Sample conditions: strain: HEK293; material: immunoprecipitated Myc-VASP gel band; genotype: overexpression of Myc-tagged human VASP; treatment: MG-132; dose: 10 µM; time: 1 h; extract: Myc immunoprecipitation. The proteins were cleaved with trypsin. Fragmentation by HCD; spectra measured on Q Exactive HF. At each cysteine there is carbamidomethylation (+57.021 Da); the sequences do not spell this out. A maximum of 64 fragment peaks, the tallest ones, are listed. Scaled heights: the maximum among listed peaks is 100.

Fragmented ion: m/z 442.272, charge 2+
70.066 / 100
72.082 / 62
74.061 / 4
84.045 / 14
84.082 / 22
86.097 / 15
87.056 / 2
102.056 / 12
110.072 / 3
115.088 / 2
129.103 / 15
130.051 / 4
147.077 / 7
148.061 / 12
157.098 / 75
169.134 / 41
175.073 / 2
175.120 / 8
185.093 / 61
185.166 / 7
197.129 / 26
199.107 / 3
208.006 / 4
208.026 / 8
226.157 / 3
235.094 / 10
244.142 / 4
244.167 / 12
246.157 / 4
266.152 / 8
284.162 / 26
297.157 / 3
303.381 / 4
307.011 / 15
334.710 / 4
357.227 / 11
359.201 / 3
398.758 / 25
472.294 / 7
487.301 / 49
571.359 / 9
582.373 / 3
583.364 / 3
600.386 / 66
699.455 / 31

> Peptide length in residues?
Its length is 8 residues.

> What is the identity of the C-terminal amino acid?
Arginine [R].

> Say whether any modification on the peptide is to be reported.
No reportable modification.

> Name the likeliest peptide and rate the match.
SPVKTVPR
Confidence in the match: 98%
Close rivals: none

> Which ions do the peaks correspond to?
70.07 [Imm-P], 72.08 [Imm-V], 74.06 [Imm-T], 84.08 [Imm-K-NH3], 157.10 [a2], 169.13 [internal PV-CO], 175.12 [y1], 185.09 [b2], 197.13 [internal PV], 266.15 [b3-H2O], 284.16 [b3], 398.76 [y7(2+)], 472.29 [y4], 582.37 [y5-H2O], 583.36 [y5-NH3], 600.39 [y5], 699.46 [y6]

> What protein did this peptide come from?
Protein TASOR 2 (TASOR2, Q5VWN6), residues 444 to 451.

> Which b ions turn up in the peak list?
b2 and b3.